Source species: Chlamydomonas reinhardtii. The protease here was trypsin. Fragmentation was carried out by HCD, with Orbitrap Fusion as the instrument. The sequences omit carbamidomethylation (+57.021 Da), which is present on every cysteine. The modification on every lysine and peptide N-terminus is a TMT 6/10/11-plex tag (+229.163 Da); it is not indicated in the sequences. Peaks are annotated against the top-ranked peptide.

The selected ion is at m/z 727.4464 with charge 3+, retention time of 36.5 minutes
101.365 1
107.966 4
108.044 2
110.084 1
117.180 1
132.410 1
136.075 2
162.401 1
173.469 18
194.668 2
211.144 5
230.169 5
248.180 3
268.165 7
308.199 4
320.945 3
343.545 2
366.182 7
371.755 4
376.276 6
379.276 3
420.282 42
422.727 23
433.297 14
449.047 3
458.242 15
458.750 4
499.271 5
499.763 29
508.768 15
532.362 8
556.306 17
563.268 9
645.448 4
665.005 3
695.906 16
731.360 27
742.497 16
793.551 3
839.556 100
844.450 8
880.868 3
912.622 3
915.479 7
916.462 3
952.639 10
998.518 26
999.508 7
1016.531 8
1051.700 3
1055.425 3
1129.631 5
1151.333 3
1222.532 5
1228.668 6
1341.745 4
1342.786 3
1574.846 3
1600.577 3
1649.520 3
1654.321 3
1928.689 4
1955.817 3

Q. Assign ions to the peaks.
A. 376.276 y1, 433.297 y2, 532.362 y3, 645.448 y4, 742.497 y5, 371.755 y5^2+, 839.556 y6, 420.282 y6^2+, 952.639 y7, 1051.700 y8, 563.268 b3, 731.360 b5, 844.450 b6, 915.479 b7, 1016.531 b8, 1228.668 b10, 499.271 b3-CH4SO, 998.518 b8-H2O, 211.144 internal-LP, 308.199 internal-LPP, 230.169 intact tag

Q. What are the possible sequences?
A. M[Oxidation]ADPALATIVLPPLVGK (very high)

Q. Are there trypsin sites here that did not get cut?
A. None were missed.

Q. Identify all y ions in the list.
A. y1, y2, y3, y4, y5, y6, y7 and y8.

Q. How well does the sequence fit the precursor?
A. Theory gives m/z 727.4425; the error is then +5.4 ppm.

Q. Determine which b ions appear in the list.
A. b3, b5, b6, b7, b8 and b10.